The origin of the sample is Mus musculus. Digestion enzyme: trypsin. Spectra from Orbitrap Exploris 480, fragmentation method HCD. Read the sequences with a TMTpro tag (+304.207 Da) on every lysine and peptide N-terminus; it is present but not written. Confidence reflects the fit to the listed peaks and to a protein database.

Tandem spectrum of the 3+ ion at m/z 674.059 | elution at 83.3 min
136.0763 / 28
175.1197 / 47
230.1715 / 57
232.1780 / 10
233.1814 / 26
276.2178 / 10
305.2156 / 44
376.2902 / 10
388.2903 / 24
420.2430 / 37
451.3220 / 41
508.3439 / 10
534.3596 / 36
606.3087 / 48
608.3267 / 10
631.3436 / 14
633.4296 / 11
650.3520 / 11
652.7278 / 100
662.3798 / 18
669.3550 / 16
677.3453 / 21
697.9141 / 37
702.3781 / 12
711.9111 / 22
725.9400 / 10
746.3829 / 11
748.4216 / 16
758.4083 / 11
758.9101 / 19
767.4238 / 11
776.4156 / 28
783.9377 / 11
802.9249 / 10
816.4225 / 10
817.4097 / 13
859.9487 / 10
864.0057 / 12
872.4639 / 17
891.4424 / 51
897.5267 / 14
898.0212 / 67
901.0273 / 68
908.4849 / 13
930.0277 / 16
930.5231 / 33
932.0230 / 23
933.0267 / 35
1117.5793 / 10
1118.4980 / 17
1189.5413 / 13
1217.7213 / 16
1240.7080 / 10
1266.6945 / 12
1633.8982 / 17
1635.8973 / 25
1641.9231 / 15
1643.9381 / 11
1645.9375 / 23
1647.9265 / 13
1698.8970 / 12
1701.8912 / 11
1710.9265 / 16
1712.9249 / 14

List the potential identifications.
DADAVDKVM(+15.99)K, probability 99%

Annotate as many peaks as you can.
y1 = 451.3220; b1 = 420.2430; b3 = 606.3087; b4 = 677.3453; b5 = 776.4156; b6 = 891.4424; b7++ = 662.3798; b8++ = 711.9111; y2-CH4SO = 534.3596; y3-CH4SO = 633.4296; b5-H2O = 758.4083; a5 = 748.4216; precursor-CH4SO+++ = 652.7278; intact tag = 305.2156

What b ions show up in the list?
b1, b3, b4, b5, b6, b7 and b8.

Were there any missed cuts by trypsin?
After K7; 1 in total.

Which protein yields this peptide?
Protein S100-A1 (S100a1, P56565), residues 51 to 60.